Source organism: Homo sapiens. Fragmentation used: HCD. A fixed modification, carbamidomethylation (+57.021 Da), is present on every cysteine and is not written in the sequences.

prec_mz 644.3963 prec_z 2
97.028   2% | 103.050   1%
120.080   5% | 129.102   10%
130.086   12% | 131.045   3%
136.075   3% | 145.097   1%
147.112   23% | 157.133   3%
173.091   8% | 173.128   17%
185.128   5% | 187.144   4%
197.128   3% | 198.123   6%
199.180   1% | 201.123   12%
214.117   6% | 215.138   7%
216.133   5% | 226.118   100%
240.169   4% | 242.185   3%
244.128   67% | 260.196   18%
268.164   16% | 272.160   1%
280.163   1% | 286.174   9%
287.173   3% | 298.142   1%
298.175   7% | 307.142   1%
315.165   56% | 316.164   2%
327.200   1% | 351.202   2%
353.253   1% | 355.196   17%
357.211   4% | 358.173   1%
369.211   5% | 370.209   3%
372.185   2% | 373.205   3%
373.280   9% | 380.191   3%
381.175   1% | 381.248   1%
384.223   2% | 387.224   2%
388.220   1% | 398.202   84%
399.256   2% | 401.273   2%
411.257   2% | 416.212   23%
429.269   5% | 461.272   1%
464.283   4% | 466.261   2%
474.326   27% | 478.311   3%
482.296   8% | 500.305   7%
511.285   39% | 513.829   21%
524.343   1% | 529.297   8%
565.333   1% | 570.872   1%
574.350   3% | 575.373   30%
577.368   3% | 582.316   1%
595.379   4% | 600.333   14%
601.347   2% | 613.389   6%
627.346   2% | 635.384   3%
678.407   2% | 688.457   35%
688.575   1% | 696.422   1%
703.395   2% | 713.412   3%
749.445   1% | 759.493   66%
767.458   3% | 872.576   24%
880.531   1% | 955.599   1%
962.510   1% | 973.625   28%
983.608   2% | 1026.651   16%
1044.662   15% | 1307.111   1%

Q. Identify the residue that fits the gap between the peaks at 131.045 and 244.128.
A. The distance between the peaks is 113.083, which fits the residue mass of leucine or isoleucine (L/I), 113.084.

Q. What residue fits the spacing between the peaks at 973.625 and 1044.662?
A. The observed gap, 71.037, agrees with the residue mass of alanine (A), 71.037.

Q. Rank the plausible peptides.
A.
1) (carb)-SIATLAITTLLK (confidence 99%)

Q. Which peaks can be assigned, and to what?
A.
147.112: y1
260.196: y2
373.280: y3
474.326: y4
575.373: y5
688.457: y6
759.493: y7
872.576: y8
973.625: y9
1044.662: y10
131.045: b1
244.128: b2
315.165: b3
416.212: b4
529.297: b5
600.333: b6
713.412: b7
129.102: y1-18
130.086: y1-17
242.185: y2-18
478.311: y9-18^2
1026.651: y10-18
513.829: y10-18^2
226.118: b2-18
398.202: b4-18
511.285: b5-18
582.316: b6-18
103.050: a1
216.133: a2
287.173: a3
388.220: a4
635.384: parent-18^2
145.097: int. AT-28
157.133: int. IA-28
173.091: int. AT
185.128: int. IA
187.144: int. TL-28
197.128: int. TL-18
215.138: int. TL
268.164: int. IAT-18
286.174: int. IAT
357.211: int. ATLA
387.224: int. AITT
399.256: int. IATL
429.269: int. ITTL

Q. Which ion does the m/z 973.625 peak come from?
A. The peak at m/z 973.625 belongs to y9, i.e. the last 9 residues (TLAITTLLK), charge 1+.

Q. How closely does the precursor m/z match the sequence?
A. The error is -2.3 ppm relative to the theoretical m/z of 644.3978.

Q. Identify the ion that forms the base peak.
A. The peak at m/z 226.118 is b2-18: the first 2 residues (SI), charge 1+ after loss of water.

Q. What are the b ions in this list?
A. b1, b2, b3, b4, b5, b6 and b7.